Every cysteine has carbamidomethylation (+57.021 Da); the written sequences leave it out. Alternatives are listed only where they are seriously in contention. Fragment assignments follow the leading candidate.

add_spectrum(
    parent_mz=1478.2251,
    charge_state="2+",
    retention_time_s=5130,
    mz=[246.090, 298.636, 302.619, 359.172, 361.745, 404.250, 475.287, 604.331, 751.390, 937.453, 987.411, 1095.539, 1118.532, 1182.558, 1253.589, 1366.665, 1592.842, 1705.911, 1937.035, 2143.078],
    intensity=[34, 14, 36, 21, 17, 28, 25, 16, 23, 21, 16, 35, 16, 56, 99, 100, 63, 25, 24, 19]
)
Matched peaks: 1366.67 y14, 1253.59 y13, 1592.84 y16, 1182.56 y12, 1095.54 y11, 246.09 b2, 404.25 y4, 1705.91 y17, 475.29 y5, 1937.04 y19, 751.39 y7, 359.17 b3, 937.45 y9, 604.33 y6
Assignment: NMITGTSQADCAILIIASGTGEFEAGISK
Conf.: very strong
Lower-ranked matches: none in contention
Modifications: only the fixed ones; Chemical formula: C125H207N33O45S2; Monoisotopic mass: 2954.4365 Da; Precursor mass error: -0.3 ppm; Bonds covered: 14 of 28; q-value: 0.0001; Observed mass: 2954.436 Da; Order not fixed by the main ion series: N1-M2, T4-D10, C11-A12, G19-T20, G21-E22, G26-K29

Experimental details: Organism of origin: Aspergillus brasiliensis CBS 101740. Sample details: strain: CBS 101740; material: conidia; treatment: untreated control; dose: 0 J/cm2. Proteins were cut into peptides with trypsin. Note that the instrument was Q Exactive HF.